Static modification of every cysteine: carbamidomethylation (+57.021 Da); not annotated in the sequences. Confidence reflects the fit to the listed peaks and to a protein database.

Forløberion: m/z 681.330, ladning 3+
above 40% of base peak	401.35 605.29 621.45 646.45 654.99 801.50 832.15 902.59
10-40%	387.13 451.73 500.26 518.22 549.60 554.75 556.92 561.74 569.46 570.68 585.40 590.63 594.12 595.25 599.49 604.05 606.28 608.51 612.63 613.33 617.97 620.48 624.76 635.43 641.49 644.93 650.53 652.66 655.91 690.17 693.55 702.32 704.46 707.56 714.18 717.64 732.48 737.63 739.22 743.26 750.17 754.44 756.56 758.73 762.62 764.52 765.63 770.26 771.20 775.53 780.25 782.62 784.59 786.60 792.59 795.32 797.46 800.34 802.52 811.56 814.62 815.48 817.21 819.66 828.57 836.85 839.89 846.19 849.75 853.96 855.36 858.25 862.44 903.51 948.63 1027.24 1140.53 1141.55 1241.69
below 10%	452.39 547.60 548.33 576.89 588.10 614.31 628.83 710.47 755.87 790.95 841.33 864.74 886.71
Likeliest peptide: [Formyl]-DGWNQNHFITPVSTLER
Estimated confidence: leaning
Other contenders: -
Neutral mass: 2040.968 Da
Annotation: 387.13 -> b3 | 401.35 -> y7++ | 451.73 -> y8++ | 605.29 -> y5 | 606.28 -> y5 13C | 621.45 -> b10++ | 650.53 -> y11++ | 704.46 -> y6 | 707.56 -> y12++ | 743.26 -> b6 | 801.50 -> y7 | 802.52 -> y7 13C | 828.57 -> y14++ | 902.59 -> y8 | 903.51 -> y8 13C | 1140.53 -> b9 | 1141.55 -> b9 13C

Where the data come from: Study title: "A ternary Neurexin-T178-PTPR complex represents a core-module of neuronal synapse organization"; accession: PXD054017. The study covers Mus musculus and Rattus norvegicus. Conditions of this sample: material: brain membrane fraction; treatment: affinity purification with anti-RTN4R; method: Orbitrap Elite, CID top10. Proteins were cut into peptides with trypsin. Expect fragment mass errors of up to 0.5 m/z.